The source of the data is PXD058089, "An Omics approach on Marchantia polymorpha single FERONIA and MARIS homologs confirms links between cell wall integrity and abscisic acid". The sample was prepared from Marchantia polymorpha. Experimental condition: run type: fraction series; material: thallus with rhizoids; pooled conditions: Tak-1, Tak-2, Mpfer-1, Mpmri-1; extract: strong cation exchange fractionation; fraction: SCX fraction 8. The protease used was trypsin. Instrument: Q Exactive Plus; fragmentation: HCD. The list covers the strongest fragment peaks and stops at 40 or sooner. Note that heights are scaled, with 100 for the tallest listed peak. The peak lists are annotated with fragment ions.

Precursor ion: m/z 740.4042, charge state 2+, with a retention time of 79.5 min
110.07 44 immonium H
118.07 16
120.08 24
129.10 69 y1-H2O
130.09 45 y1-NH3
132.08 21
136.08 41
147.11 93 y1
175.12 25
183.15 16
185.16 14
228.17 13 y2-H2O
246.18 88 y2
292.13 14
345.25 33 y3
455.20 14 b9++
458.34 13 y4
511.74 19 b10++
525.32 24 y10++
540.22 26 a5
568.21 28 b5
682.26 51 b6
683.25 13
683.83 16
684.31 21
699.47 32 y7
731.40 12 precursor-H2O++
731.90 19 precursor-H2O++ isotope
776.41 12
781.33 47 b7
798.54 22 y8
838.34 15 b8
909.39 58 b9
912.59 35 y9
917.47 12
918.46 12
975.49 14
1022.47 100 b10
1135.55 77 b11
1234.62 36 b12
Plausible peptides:
- [-17.0265]-QMTSHNVGALLVVK	99%
Calculated monoisotopic mass: 1478.7915 Da
Precursor mass error: +1.6 ppm
Intensity explained: 79%
Backbone bonds with an ion: 10 of 13
Residues the ladder does not order: Q1-S4